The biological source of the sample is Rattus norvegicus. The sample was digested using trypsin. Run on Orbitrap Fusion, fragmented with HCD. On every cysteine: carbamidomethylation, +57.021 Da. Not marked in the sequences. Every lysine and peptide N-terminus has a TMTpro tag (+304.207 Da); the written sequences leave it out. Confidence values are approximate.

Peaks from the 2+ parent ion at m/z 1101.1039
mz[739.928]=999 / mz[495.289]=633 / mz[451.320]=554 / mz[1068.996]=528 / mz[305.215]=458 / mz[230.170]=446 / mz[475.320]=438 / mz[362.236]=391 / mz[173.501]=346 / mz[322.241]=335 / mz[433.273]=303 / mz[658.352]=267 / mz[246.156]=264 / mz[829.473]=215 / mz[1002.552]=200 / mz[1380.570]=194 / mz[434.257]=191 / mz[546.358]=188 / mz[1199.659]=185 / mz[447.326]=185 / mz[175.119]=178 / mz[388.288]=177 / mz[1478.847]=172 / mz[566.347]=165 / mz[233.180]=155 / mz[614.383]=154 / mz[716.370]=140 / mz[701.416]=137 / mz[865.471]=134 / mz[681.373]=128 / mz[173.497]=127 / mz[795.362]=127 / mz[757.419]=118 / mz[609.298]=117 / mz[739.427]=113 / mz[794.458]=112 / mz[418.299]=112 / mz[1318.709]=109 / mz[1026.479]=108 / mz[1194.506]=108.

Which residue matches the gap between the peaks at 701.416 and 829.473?
Delta = 128.057; match: glutamine (Q) (residue mass 128.059).

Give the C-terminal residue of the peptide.
Lysine (K)

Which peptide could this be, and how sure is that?
GLPEQLQEHAIDDK - 99%

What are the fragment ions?
451.32 -> y1 | 566.35 -> y2 | 681.37 -> y3 | 794.46 -> y4 | 1002.55 -> y6 | 362.24 -> b1 | 475.32 -> b2 | 701.42 -> b4 | 829.47 -> b5 | 1199.66 -> b8 | 1318.71 -> b9-H2O | 447.33 -> a2 | 305.22 -> intact tag

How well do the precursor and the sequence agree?
-2.4 ppm, based on a calculated m/z of 1101.1065.

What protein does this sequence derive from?
Scaffold attachment factor B (Safb, A6KQX0), residues 173 to 186.

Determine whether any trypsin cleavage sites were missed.
None were missed.

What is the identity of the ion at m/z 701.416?
The ion b4 gives the peak at m/z 701.416; it corresponds to the first 4 residues (GLPE), charge 1+.